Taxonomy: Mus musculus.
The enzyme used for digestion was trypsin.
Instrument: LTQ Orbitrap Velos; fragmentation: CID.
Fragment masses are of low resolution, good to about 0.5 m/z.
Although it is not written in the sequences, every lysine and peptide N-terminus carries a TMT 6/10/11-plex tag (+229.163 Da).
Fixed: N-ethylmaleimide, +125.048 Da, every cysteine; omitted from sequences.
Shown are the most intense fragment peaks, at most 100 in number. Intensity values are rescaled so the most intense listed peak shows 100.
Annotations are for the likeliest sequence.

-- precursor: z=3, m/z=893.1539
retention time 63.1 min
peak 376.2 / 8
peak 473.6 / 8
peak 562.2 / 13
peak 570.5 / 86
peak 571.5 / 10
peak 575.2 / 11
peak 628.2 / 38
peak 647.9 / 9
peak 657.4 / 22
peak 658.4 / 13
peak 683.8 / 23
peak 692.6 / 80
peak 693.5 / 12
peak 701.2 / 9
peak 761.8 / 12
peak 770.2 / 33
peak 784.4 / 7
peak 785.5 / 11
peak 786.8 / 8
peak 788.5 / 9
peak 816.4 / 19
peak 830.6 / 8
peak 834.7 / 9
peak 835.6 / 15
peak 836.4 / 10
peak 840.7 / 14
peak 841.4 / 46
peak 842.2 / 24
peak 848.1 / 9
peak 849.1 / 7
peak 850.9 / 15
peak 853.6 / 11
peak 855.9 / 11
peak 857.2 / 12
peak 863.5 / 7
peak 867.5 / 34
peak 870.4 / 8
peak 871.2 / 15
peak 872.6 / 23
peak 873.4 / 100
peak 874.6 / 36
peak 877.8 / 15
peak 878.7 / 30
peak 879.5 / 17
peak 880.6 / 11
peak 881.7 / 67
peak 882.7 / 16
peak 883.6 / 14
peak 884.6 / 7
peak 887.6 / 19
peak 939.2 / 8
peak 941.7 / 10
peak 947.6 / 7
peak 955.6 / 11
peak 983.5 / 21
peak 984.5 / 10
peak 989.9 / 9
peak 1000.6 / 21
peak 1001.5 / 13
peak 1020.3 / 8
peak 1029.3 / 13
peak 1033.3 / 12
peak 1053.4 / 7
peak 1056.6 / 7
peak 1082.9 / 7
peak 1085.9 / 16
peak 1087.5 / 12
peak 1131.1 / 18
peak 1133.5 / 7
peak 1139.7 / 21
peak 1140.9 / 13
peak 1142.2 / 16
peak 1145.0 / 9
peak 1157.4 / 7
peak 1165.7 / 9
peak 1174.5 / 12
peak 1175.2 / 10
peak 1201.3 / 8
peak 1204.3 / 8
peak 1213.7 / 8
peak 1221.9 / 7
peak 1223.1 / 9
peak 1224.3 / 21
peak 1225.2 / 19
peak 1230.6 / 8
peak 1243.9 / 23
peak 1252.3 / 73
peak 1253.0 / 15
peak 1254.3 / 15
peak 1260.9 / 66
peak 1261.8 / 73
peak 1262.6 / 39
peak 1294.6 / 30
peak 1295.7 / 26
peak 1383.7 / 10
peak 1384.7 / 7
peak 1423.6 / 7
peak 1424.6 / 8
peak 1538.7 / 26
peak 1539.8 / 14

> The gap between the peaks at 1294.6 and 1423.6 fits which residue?
Gap 129.0: glutamate (E), residue mass 129.0.

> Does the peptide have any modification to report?
Negative.

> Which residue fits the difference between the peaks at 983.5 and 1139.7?
The peaks are 156.2 apart, matching arginine (R) with residue mass 156.1.

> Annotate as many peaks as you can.
y(7) 870.4 | y(8) +I 983.5 | y(9) +R 1139.7 | y(9) 2+ 570.5 | y(10) 2+ +D 628.2 | y(11) +E 1383.7 | y(11) 2+ 692.6 | y(18) 2+ 1174.5 | b(8) 1294.6 | b(8) 2+ 647.9 | b(9) +E 1423.6 | b(10) +D 1538.7 | b(10) 2+ 770.2 | b(11) 2+ +R 848.1 | b(15) 2+ 1085.9 | b(16) 2+ +L 1142.2 | b(18) 2+ +YG 1252.3 | y(8) 13C 984.5 | y(9) 13C 1140.9 | b(8) 13C 1295.7 | y(11) 13C 1384.7 | b(10) 13C 1539.8

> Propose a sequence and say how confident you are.
TSFGSLKDEDRIFTNLYGR
Est. probability: 0.99

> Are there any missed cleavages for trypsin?
missed=2; after K7 and R11.